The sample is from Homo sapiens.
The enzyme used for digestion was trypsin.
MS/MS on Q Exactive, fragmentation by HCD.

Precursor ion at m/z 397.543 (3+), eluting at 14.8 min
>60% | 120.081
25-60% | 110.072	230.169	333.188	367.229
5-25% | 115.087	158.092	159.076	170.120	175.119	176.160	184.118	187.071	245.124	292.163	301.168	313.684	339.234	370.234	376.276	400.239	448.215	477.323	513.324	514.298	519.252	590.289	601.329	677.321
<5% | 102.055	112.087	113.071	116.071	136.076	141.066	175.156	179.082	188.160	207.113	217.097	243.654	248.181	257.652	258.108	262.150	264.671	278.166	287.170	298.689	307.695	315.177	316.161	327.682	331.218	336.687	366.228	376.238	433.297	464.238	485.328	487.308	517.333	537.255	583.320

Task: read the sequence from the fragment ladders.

Neutral precursor mass: 1189.607 Da, from m/z 397.543 at charge 3+.

y ladder as read from the C-terminus, with water plus a proton (19.018) as the base:
y1 175.119: +156.101 = R
y2 262.150: +87.031 = S
y3 333.188: +71.038 = A
y4 448.215: +115.027 = D
y5 519.252: +71.037 = A
y6 590.289: +71.037 = A
y7 677.321: +87.032 = S
Spacing between the final y ion and MH+: 513.29 = tentatively F + H, after taking off the terminal +229.16, order unknown

From a start of one proton (1.007), the b ions read from the N-terminal end:
b1 367.229: +366.222 = H with the terminal +229.16
b2 514.298: +147.069 = F
b3 601.329: +87.031 = S

Matched peptide: (+229.16)-HFSAADASR. Calculated mass: 1189.604 Da.

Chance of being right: 99%
Annotation: {"175.119": "y1", "262.150": "y2", "333.188": "y3", "448.215": "y4", "519.252": "y5", "590.289": "y6", "677.321": "y7", "367.229": "b1", "184.118": "b1²⁺", "514.298": "b2", "257.652": "b2²⁺", "601.329": "b3", "301.168": "b3²⁺", "336.687": "b4²⁺", "158.092": "y1-NH3", "245.124": "y2-NH3", "315.177": "y3-H2O", "316.161": "y3-NH3", "583.320": "b3-H2O", "292.163": "b3-H2O²⁺", "327.682": "b4-H2O²⁺", "339.234": "a1", "141.066": "int. SA-H2O", "159.076": "int. SA", "187.071": "int. AD", "258.108": "int. AAD", "110.072": "H immonium", "112.087": "R-NH3 immonium", "120.081": "F immonium", "230.169": "tag ion"}